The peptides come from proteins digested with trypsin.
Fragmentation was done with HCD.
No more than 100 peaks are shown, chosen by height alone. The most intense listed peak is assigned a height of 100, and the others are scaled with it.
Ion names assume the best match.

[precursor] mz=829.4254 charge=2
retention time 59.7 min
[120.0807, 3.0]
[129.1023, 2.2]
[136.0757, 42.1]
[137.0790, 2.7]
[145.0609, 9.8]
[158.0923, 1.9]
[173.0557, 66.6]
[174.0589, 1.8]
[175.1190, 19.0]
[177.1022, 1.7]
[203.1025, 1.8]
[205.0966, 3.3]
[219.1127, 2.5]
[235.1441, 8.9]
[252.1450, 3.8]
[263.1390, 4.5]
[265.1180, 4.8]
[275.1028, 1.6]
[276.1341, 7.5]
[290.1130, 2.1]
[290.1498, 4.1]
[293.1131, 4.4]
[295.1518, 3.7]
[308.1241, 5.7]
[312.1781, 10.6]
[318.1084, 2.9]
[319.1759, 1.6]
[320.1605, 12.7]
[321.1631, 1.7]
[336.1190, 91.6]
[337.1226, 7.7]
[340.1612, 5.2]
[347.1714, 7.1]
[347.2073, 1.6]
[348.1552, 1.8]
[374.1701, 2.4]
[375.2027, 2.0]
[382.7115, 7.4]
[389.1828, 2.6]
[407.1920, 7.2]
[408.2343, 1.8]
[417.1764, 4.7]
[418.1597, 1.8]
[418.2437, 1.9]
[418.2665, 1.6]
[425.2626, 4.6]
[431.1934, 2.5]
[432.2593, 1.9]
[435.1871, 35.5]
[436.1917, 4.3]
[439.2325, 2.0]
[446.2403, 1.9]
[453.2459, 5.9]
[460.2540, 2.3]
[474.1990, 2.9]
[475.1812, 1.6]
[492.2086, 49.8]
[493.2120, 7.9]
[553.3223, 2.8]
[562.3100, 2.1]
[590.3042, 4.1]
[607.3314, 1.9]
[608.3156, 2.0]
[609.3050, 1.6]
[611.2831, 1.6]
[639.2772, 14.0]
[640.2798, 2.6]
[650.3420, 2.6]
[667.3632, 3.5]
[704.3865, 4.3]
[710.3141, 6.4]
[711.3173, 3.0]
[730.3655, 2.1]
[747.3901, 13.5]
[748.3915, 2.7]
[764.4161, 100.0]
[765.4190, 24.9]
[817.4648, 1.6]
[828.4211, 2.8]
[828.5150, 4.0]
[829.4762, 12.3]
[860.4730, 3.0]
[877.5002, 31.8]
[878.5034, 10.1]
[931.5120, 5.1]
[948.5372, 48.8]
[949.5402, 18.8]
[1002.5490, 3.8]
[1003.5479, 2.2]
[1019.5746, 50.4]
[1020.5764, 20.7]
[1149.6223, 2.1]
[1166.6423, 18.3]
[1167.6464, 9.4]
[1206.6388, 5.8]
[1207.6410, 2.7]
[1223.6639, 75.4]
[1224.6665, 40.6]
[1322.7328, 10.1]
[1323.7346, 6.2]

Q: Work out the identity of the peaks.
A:
  175.1190 y1+
  312.1781 y2+
  425.2626 y3+
  553.3223 y4+
  667.3632 y5+
  764.4161 y6+
  877.5002 y7+
  948.5372 y8+
  1019.5746 y9+
  1166.6423 y10+
  1223.6639 y11+
  1322.7328 y12+
  173.0557 b1+
  336.1190 b2+
  435.1871 b3+
  492.2086 b4+
  639.2772 b5+
  710.3141 b6+
  158.0923 y1-NH3+
  295.1518 y2-NH3+
  408.2343 y3-NH3+
  650.3420 y5-NH3+
  747.3901 y6-NH3+
  860.4730 y7-NH3+
  931.5120 y8-NH3+
  1002.5490 y9-NH3+
  1149.6223 y10-NH3+
  1206.6388 y11-NH3+
  318.1084 b2-H2O+
  417.1764 b3-H2O+
  474.1990 b4-H2O+
  145.0609 a1+
  308.1241 a2+
  407.1920 a3+
  611.2831 a5+
  177.1022 GF-CO internal
  205.0966 GF internal
  219.1127 FA internal
  235.1441 YV-CO internal
  263.1390 YV internal
  276.1341 GFA internal
  290.1498 FAA internal
  320.1605 YVG internal
  340.1612 PNQ internal
  347.1714 GFAA internal
  375.2027 VGFA internal
  453.2459 LPNQ internal
  590.3042 PNQLH internal
  120.0807 F immonium
  136.0757 Y immonium
  137.0790 Y immonium iso1
  174.0589 b1+ iso1
  321.1631 YVG internal iso1
  337.1226 b2+ iso1
  436.1917 b3+ iso1
  493.2120 b4+ iso1
  640.2798 b5+ iso1
  711.3173 b6+ iso1
  748.3915 y6-NH3+ iso1
  765.4190 y6+ iso1
  878.5034 y7+ iso1
  949.5402 y8+ iso1
  1003.5479 y9-NH3+ iso1
  1020.5764 y9+ iso1
  1167.6464 y10+ iso1
  1207.6410 y11-NH3+ iso1
  1224.6665 y11+ iso1
  1323.7346 y12+ iso1

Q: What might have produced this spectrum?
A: (+43.01)-EYVGFAALPNQLHR
ID confidence: 99%

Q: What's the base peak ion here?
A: The peak at m/z 764.4161 is y6+: the last 6 residues (PNQLHR), charge 1+.